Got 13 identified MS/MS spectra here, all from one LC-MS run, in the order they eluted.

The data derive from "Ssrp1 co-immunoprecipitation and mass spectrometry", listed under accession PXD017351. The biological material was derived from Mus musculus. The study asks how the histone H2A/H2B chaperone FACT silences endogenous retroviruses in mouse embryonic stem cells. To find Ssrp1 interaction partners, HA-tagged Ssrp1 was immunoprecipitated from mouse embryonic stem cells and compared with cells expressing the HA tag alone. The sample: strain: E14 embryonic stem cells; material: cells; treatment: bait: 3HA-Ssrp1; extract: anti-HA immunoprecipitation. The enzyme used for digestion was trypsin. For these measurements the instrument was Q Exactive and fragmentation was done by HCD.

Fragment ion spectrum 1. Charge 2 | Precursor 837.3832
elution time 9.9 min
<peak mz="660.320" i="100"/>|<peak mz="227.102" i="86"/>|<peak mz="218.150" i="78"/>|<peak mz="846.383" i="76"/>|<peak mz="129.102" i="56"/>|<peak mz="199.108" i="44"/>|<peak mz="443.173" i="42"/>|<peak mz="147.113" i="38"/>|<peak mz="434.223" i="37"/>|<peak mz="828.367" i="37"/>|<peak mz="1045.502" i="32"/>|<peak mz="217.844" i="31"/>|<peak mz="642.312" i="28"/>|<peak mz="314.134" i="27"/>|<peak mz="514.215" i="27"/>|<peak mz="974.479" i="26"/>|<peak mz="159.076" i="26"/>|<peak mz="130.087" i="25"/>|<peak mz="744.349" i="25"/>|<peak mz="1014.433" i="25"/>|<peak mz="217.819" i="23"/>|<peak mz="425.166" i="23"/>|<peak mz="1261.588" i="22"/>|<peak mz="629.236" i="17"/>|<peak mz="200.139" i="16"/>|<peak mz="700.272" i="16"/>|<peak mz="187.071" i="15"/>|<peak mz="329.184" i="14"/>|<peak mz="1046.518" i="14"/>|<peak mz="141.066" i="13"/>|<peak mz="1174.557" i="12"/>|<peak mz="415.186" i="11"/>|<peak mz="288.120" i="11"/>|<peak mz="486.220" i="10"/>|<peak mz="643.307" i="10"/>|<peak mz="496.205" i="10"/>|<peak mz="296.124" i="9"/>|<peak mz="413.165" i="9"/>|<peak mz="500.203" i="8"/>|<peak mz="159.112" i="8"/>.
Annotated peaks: y1 147.113 | y2 218.150 | y4 434.223 | y6 660.320 | y8 846.383 | y9 974.479 | y10 1045.502 | y11 1174.557 | y12 1261.588 | y14^2+ 744.349 | b2 187.071 | b4 413.165 | b5 500.203 | b6 629.236 | b7 700.272 | b8 828.367 | b10 1014.433 | y1-H2O 129.102 | y1-NH3 130.087 | y2-H2O 200.139 | y3-H2O 329.184 | y6-H2O 642.312 | y8-NH3^2+ 415.186 | a2 159.076 | int(EP-CO) 199.108 | int(EP) 227.102 | int(SEA) 288.120 | int(PES-H2O) 296.124 | int(PES) 314.134 | int(EPES) 443.173 | int(PESEA) 514.215
Putative IDs:
1) GEPESEAKGEPESEAK	firm, 99%
Formula: C68H108N18O31
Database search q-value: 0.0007

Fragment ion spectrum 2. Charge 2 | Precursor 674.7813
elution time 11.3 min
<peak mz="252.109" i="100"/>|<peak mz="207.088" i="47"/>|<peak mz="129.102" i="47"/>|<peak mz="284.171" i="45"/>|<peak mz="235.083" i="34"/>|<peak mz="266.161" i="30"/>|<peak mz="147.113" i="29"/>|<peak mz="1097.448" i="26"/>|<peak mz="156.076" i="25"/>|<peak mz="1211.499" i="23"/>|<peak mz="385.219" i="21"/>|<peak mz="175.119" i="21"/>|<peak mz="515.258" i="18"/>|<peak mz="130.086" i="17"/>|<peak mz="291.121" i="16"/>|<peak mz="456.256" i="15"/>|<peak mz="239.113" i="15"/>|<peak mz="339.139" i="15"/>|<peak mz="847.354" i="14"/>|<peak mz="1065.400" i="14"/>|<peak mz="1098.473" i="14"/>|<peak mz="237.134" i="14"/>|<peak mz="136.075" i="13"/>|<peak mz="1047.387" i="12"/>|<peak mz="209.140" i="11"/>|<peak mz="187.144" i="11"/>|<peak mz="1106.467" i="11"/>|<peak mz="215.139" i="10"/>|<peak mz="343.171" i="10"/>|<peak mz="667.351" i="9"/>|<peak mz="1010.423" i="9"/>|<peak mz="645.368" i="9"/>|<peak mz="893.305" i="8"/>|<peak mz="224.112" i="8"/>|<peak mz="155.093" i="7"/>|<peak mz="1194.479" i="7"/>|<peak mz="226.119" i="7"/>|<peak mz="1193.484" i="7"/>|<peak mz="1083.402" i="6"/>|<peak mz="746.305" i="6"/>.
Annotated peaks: y1 147.113 | y2 284.171 | y3 385.219 | y4 456.256 | y6 746.305 | y7 847.354 | y8 1010.423 | y9 1097.448 | y10 1211.499 | b2 252.109 | b3 339.139 | b7 893.305 | b9 1065.400 | y1-H2O 129.102 | y1-NH3 130.086 | y2-H2O 266.161 | y10-H2O 1193.484 | y10-NH3 1194.479 | b2-NH3 235.083 | b9-H2O 1047.387 | a2 224.112 | int(TH) 239.113 | immonium Y 136.075
Putative IDs:
1) HNSYTC[+58.0055]EATHK	good, 90%

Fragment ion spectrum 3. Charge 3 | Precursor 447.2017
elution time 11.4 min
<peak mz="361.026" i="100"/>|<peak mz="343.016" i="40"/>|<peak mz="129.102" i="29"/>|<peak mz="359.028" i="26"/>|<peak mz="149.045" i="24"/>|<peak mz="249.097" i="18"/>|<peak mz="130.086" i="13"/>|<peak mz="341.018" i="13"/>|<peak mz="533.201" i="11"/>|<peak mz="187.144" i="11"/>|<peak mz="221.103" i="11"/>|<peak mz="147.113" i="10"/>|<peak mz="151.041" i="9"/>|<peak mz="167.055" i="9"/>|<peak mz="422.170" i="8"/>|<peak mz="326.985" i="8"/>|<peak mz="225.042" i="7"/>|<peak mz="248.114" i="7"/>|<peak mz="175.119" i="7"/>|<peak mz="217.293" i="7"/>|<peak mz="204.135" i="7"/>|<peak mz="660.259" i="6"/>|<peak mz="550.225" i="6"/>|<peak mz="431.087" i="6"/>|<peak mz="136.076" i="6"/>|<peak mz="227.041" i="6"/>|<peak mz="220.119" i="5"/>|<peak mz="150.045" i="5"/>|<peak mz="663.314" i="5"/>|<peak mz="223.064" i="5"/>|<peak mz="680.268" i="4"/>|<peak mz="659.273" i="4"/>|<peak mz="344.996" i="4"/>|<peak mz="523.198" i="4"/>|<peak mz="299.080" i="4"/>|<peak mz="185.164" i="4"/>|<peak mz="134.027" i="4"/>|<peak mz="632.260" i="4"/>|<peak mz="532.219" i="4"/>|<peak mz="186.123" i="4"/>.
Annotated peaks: y1 147.113 | y2 204.135 | y4 422.170 | y5 550.225 | y6 663.314 | y1-H2O 129.102 | y1-NH3 130.086 | y2-H2O 186.123 | y5-NH3 533.201 | b2-H2O 248.114 | b2-NH3 249.097 | b4-NH3 523.198 | b5-H2O 659.273 | b5-NH3 660.259
Putative IDs:
1) QHIC[+58.0055]HIQGC[+58.0055]GK	good, 90%

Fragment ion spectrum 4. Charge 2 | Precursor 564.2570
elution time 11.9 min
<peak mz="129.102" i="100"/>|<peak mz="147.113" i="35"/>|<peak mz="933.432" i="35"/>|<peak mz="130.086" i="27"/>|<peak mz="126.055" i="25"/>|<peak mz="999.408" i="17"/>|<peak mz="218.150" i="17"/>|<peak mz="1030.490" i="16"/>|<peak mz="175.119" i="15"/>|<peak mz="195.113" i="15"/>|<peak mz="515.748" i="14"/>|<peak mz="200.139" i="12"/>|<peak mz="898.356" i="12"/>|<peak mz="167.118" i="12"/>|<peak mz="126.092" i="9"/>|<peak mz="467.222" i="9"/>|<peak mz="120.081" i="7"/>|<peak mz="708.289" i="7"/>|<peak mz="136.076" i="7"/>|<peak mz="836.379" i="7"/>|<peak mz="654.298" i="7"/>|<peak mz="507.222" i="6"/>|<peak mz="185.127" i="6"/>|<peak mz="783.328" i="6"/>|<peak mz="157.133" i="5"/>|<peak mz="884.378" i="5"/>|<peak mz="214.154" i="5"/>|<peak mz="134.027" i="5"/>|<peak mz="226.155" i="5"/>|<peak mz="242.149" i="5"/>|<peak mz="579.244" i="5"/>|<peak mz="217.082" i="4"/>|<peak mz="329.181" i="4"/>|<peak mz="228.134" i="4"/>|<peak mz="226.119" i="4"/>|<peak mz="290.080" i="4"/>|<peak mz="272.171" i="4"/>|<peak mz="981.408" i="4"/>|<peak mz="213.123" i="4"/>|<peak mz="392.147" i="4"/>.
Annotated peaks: y1 147.113 | y2 218.150 | y4 507.222 | y5 654.298 | y6 783.328 | y7 898.356 | y8 999.408 | b8 981.408 | y1-H2O 129.102 | y1-NH3 130.086 | y2-H2O 200.139 | y3-NH3 329.181 | b2-NH3 213.123 | int(DEF) 392.147 | immonium F 120.081
Putative IDs:
1) KTDEFC[+58.0055]QAK	good, 90%

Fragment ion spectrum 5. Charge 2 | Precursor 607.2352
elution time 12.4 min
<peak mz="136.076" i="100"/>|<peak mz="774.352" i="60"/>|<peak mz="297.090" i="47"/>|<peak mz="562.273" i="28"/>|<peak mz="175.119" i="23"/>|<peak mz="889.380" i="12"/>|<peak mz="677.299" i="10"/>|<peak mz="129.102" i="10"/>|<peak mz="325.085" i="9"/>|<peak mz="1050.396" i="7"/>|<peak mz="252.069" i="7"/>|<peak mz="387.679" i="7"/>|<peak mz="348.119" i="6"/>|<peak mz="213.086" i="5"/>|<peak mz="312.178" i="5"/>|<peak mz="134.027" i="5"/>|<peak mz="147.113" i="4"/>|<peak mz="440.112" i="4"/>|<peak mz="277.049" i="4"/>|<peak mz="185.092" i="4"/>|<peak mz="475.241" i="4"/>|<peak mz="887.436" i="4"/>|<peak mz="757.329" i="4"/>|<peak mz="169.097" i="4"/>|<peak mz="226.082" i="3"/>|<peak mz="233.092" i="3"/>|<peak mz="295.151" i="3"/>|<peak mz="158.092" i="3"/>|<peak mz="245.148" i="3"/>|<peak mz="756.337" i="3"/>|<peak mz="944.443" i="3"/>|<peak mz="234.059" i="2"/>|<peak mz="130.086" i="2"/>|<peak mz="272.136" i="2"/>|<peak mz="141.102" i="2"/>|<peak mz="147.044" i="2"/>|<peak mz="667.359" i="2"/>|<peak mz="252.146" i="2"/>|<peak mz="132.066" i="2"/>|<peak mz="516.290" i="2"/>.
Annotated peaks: y1 175.119 | y2 312.178 | y3 475.241 | y4 562.273 | y5 677.299 | y6 774.352 | y6^2+ 387.679 | y7 889.380 | y8 1050.396 | b2 325.085 | b3 440.112 | y1-NH3 158.092 | y2-NH3 295.151 | y6-H2O 756.337 | y6-NH3 757.329 | a2 297.090 | int(DP-CO) 185.092 | int(DP) 213.086 | int(C[+58.0055]D) 277.049 | immonium Y 136.076
Putative IDs:
1) YC[+58.0055]DPDSYHR	good, 90%

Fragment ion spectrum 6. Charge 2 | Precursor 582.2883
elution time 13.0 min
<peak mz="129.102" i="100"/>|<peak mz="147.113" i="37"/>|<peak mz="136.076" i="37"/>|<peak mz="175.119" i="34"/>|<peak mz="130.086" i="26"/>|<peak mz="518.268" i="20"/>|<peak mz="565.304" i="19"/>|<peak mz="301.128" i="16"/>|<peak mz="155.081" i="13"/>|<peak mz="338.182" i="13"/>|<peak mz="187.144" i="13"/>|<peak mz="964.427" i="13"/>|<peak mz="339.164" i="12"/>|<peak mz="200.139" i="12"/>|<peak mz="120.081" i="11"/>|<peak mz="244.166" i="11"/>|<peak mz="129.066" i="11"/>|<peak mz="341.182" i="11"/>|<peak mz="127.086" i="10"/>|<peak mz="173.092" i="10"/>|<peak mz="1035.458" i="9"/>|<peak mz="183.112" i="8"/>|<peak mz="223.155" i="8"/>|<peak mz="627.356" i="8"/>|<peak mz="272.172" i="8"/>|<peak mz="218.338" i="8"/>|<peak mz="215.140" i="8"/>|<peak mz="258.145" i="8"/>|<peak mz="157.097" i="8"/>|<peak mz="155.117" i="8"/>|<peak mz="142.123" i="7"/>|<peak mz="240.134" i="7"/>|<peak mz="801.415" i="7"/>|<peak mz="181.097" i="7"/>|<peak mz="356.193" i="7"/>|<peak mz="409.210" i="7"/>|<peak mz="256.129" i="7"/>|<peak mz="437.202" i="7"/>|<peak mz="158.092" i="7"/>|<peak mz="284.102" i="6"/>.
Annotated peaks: y1 147.113 | y4 518.268 | y8 964.427 | y9 1035.458 | b2 200.139 | y1-H2O 129.102 | y1-NH3 130.086 | b2-NH3 183.112
Putative IDs:
1) KATDETPC[+58.0055]LK	good, 90%

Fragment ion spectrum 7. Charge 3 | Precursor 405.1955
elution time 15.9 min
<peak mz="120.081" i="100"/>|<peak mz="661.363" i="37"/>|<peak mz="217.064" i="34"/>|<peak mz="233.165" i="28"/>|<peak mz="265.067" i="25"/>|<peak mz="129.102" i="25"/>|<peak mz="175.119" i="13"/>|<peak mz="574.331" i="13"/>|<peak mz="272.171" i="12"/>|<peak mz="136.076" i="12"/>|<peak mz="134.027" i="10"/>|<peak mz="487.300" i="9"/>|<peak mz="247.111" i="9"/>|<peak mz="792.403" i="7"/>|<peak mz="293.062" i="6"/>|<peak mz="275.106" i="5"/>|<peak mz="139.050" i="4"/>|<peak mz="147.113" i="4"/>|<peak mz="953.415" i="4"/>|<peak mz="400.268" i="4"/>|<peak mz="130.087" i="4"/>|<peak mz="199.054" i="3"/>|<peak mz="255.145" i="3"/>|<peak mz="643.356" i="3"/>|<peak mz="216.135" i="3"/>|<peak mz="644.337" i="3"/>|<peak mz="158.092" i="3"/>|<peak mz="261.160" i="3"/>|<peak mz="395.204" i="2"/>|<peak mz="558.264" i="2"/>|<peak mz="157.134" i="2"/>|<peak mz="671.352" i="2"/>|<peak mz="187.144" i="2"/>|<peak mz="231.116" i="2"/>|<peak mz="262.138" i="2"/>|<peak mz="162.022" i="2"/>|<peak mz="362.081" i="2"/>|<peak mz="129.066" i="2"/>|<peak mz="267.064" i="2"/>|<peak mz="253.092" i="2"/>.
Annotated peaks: y1 175.119 | y2 272.171 | y3 400.268 | y4 487.300 | y5 574.331 | y6 661.363 | y7 792.403 | y8 953.415 | b2 261.160 | y1-NH3 158.092 | y2-NH3 255.145 | y6-H2O 643.356 | y6-NH3 644.337 | a2 233.165 | int(SK) 216.135 | int(IC[+58.0055]-CO) 247.111 | int(C[+58.0055]M-CO) 265.067 | int(IC[+58.0055]) 275.106 | int(C[+58.0055]M) 293.062 | immonium F 120.081
Putative IDs:
1) FIC[+58.0055]MSSSKPR	good, 90%

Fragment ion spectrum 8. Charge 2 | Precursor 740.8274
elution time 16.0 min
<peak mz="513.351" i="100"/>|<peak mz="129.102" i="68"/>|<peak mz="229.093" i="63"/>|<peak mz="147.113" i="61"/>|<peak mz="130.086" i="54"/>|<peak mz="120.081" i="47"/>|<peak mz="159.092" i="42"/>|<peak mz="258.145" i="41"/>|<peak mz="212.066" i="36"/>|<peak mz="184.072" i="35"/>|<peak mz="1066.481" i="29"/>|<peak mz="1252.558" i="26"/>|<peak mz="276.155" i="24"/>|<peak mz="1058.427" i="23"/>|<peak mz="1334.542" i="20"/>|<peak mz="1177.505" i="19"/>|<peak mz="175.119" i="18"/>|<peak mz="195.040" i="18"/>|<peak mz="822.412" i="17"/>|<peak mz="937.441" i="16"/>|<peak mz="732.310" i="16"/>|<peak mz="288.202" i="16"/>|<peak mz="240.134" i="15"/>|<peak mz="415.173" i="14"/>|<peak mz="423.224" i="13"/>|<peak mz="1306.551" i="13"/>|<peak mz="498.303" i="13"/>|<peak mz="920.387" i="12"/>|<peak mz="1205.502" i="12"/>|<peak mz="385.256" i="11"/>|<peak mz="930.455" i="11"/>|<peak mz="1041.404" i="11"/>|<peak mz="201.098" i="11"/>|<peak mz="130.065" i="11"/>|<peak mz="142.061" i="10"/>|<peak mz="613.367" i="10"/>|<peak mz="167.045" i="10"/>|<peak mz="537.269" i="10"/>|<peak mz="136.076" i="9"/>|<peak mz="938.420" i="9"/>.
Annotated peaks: y1 147.113 | y2 276.155 | y3 423.224 | y4 537.269 | y6 822.412 | y7 937.441 | y8 1066.481 | y9 1252.558 | b2 229.093 | b3 415.173 | b8 1058.427 | b9 1205.502 | b10 1334.542 | y1-H2O 129.102 | y1-NH3 130.086 | y2-H2O 258.145 | b2-NH3 212.066 | b8-NH3 1041.404 | a2 201.098 | a9 1177.505 | a10 1306.551 | precursor-NH3^2+ 732.310 | immonium F 120.081 | immonium W 159.092
Putative IDs:
1) NNWEDRENFEK	firm, 99%
Formula: C63H89N19O23
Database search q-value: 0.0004

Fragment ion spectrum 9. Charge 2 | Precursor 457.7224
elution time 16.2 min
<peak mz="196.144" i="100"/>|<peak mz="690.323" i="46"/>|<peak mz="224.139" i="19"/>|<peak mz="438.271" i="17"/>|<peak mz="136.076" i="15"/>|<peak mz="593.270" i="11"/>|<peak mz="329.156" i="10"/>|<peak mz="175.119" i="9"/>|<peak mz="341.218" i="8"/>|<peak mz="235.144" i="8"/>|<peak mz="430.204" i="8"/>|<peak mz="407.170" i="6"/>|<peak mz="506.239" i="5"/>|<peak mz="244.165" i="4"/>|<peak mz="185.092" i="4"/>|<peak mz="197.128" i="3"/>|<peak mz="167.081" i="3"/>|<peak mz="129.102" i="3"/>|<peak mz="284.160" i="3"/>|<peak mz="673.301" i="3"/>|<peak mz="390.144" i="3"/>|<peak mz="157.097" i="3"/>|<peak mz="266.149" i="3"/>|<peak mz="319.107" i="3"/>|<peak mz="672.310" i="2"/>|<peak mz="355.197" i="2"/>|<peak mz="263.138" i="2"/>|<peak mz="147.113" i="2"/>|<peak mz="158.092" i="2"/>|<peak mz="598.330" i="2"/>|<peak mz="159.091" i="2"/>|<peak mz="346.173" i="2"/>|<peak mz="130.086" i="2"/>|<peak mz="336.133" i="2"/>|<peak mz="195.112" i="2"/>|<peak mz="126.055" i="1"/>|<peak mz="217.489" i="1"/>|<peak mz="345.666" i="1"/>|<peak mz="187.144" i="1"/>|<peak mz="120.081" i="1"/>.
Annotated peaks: y1 175.119 | y2 336.133 | y3 407.170 | y4 506.239 | y5 593.270 | y6 690.323 | y6^2+ 345.666 | y1-NH3 158.092 | y2-NH3 319.107 | y3-NH3 390.144 | y6-H2O 672.310 | y6-NH3 673.301 | a2 197.128 | int(PSV-H2O) 266.149 | int(PSV) 284.160 | int(PSVA) 355.197
Putative IDs:
1) [-17.0265]-QLPSVAC[+58.0055]R	good, 90%

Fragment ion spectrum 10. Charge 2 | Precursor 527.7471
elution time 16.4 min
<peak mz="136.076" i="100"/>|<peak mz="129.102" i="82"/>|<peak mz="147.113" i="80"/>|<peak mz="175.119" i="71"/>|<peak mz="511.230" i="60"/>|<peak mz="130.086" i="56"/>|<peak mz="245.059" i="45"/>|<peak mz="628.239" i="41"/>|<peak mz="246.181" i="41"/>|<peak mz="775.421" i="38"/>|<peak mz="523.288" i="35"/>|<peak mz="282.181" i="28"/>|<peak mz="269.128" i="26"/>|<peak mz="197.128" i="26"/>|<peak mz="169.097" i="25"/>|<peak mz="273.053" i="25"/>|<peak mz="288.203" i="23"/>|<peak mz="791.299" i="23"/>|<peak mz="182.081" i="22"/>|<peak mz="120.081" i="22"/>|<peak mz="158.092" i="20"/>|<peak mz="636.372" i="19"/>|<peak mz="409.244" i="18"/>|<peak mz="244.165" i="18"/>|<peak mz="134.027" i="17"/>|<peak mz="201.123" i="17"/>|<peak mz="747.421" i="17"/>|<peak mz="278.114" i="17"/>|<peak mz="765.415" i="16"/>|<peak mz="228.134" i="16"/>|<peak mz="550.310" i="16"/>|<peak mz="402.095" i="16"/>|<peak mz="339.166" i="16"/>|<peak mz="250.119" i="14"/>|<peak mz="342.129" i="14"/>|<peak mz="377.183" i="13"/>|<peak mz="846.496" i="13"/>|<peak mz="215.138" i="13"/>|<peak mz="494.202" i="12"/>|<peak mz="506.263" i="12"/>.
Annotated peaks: y1 147.113 | y2 246.181 | y3 409.244 | y4 523.288 | y5 636.372 | y6 765.415 | y1-H2O 129.102 | y1-NH3 130.086 | y4-NH3 506.263 | b2-NH3 273.053 | b3-NH3 402.095 | b5-H2O 628.239 | b6-H2O 791.299 | int(IN) 228.134 | int(NY-CO) 250.119 | int(NY) 278.114 | int(NYV) 377.183 | immonium Y 136.076
Putative IDs:
1) QC[+58.0055]EINYVK	good, 90%

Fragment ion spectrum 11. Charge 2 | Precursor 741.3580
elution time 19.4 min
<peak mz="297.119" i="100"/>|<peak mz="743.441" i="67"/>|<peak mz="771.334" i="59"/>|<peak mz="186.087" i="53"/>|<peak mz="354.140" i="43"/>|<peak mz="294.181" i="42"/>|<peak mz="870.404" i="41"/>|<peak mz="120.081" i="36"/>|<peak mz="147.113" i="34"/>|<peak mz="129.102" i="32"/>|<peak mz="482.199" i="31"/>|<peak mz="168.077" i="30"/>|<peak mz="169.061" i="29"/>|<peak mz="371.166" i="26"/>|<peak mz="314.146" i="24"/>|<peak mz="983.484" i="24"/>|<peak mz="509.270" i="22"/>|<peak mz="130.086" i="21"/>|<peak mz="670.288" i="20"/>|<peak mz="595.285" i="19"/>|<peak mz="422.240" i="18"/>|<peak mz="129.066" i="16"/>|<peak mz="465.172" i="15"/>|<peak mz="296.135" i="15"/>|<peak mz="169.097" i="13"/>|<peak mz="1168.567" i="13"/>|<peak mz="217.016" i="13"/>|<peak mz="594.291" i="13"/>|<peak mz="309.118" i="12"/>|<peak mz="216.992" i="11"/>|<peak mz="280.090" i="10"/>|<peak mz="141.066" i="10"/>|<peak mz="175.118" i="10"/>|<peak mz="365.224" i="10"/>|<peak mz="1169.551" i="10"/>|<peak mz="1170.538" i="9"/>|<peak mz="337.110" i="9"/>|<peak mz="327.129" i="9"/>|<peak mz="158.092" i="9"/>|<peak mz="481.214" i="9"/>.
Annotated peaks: y1 147.113 | y2 294.181 | y4 422.240 | y5 509.270 | y6 670.288 | y7 771.334 | y8 870.404 | y9 983.484 | y11 1168.567 | b2 186.087 | b3 314.146 | b4 371.166 | y1-H2O 129.102 | y1-NH3 130.086 | b2-H2O 168.077 | b2-NH3 169.061 | b3-H2O 296.135 | b3-NH3 297.119 | b4-NH3 354.140 | b5-H2O 481.214 | b5-NH3 482.199 | b6-NH3 595.285 | a2 158.092 | int(GA) 129.066 | immonium F 120.081
Putative IDs:
1) QGQGQLVTC[+58.0055]SGAFK	good, 90%

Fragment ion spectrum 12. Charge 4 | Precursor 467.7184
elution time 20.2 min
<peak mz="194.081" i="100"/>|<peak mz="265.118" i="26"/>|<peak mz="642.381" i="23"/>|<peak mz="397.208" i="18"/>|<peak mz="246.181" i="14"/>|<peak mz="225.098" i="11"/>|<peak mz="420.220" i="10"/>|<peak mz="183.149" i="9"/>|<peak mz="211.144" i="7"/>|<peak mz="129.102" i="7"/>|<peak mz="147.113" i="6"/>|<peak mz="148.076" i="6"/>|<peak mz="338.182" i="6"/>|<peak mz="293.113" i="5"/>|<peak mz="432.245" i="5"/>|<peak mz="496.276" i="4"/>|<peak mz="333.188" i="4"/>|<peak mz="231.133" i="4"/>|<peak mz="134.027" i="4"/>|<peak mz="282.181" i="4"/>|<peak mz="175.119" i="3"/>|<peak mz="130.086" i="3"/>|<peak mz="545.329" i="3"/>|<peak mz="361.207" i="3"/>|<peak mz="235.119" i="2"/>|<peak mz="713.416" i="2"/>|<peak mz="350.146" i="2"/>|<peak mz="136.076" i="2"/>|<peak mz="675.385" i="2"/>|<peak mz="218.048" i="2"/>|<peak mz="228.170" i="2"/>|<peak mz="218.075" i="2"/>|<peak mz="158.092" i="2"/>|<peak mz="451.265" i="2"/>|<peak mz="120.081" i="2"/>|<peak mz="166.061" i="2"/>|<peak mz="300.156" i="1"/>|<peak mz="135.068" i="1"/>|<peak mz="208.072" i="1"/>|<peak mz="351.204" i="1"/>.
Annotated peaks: y1 175.119 | y3 333.188 | y4 420.220 | b2 225.098 | b3 338.182 | b4 451.265 | y1-NH3 158.092
Putative IDs:
1) SHLLNC[+58.0055]C[+58.0055]PHDVLSGTR	good, 90%

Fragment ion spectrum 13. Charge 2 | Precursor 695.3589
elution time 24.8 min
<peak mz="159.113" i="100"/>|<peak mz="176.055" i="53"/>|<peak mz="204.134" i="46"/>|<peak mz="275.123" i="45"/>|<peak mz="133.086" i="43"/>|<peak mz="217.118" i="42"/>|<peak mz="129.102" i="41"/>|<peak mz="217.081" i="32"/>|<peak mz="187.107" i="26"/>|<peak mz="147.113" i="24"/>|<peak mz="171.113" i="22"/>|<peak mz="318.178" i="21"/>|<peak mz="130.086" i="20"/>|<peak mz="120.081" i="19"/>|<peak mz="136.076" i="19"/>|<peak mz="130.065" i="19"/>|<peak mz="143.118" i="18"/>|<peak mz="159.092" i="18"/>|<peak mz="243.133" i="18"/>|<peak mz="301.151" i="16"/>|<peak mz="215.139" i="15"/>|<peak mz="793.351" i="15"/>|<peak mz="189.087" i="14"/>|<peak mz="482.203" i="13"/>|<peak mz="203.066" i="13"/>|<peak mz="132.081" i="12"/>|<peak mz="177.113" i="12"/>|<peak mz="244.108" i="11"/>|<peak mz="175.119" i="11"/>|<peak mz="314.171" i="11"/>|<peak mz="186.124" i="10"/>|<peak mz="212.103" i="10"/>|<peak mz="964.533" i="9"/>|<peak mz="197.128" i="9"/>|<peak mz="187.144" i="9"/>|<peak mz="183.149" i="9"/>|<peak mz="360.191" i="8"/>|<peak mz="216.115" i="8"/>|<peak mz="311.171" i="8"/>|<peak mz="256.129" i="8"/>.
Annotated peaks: y1 147.113 | y7 793.351 | b2 171.113 | y1-H2O 129.102 | y1-NH3 130.086 | a2 143.118
Putative IDs:
1) AVLEALGSC[+58.0055]LNNK	good, 90%